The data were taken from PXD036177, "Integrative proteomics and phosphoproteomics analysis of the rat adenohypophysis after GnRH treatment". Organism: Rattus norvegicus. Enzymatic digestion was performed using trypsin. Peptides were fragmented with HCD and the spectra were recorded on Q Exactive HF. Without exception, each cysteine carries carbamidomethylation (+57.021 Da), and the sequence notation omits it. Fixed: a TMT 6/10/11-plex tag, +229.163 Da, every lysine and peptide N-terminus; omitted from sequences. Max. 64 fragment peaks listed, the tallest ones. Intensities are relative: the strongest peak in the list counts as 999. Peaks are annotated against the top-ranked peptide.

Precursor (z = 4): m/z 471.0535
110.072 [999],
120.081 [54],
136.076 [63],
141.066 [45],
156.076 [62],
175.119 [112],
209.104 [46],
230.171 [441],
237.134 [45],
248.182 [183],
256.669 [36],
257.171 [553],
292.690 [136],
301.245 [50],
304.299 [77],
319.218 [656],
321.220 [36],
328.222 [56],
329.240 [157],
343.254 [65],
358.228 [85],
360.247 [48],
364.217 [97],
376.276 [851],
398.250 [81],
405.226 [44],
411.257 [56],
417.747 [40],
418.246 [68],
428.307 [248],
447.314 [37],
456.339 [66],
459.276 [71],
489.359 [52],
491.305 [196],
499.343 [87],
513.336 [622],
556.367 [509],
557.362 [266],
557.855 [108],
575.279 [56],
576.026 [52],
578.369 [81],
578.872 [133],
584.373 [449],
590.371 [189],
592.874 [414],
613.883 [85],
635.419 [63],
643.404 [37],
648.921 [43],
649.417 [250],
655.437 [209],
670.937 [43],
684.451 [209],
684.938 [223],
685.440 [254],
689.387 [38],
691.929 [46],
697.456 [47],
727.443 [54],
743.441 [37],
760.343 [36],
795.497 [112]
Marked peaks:
y1 +K	376.276
y2 +H	513.336
y2²⁺	257.171
y3 +A	584.373
y3²⁺	292.690
y4 +L	697.456
b1 +L	343.254
b6²⁺	592.874
b7²⁺ +L	649.417
b8²⁺ +A	684.938
int(AH)	209.104
immonium H	110.072
cleaved tag	230.171
b8²⁺ isotope	685.440
Candidates, best first:
#1 LKLQNELAHK (98%)
PTMs: only the fixed ones; Chemical formula: C77[13C]12H152N19[15N]3O21; Theoretical neutral mass: 1880.1816 Da; Bonds covered: 5 of 9; Neutral mass: 1880.185 Da; Stretches of unproven order: K2-E6